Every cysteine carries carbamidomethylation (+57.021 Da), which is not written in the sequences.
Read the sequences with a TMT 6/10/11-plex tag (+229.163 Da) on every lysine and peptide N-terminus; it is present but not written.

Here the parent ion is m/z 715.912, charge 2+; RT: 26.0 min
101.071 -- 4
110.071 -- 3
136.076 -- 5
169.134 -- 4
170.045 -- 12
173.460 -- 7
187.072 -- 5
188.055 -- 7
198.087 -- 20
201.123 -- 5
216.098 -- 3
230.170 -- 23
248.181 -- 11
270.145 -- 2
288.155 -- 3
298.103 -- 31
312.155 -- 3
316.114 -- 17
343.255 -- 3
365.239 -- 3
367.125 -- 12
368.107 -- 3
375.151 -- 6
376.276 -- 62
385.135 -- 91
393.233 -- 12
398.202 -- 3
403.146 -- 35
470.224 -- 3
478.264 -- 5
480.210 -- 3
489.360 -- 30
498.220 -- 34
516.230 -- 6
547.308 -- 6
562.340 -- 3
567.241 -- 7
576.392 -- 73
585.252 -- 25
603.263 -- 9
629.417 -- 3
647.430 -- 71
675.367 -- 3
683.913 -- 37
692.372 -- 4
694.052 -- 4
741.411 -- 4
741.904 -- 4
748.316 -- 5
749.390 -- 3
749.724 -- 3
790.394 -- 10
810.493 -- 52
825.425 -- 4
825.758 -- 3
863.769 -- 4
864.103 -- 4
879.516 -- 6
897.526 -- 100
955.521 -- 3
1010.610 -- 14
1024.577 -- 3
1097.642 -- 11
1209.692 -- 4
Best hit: ISM(ox)LYMAK, probability 85%
Modified residues: oxidation on M3
Molecular formula: C59[13C]8H113N11[15N]2O16S2
Calculated mass: 1429.8079 Da
Share of listed intensity explained: 14%
Bonds covered: 3 of 7
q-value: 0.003
Taxon: Homo sapiens
Measured neutral mass: 1429.809 Da
Stretches of unproven order: S2-L4, Y5-A7
Explained peaks:
376.276 y1
741.411 y4
343.255 b1
1024.577 y7-64
683.913 precursor-64^2+
136.076 imm(Y)
230.170 whole tag

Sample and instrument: Material from Homo sapiens was analysed. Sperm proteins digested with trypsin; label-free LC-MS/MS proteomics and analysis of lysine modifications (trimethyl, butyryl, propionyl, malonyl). Recorded for this sample: material: sperm from semen; clinical group: normal. Peptides were generated by digestion with trypsin. Mass spectrometer: Orbitrap Fusion. Fragmentation method: HCD.